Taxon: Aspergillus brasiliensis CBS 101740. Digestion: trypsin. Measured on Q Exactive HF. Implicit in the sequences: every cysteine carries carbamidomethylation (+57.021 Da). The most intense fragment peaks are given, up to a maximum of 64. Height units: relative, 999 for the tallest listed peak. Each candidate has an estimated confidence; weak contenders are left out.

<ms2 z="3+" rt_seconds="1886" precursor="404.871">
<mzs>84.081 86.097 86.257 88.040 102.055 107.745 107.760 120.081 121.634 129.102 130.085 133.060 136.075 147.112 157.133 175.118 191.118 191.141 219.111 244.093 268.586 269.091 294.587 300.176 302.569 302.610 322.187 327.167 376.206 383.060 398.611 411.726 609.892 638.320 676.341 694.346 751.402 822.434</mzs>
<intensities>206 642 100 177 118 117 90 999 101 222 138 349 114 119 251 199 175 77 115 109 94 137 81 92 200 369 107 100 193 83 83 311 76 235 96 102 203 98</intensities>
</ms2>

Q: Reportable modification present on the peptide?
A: Negative.

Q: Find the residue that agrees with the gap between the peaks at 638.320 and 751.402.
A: The spacing comes out at 113.082. That corresponds to leucine or isoleucine (L/I), residue mass 113.084.

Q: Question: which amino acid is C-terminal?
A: Lysine, K.

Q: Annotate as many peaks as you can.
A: 84.081: Imm-K-NH3 | 86.097: Imm-L/I | 88.040: a1 | 120.081: Imm-F | 129.102: y1-H2O | 130.085: y1-NH3 | 136.075: Imm-Y | 147.112: y1 | 191.118: internal FA-CO | 219.111: internal FA | 244.093: b2 | 376.206: y6++ | 411.726: y7++ | 638.320: y5 | 751.402: y6 | 822.434: y7

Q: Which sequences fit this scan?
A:
1. DQFALYRGDK | 99%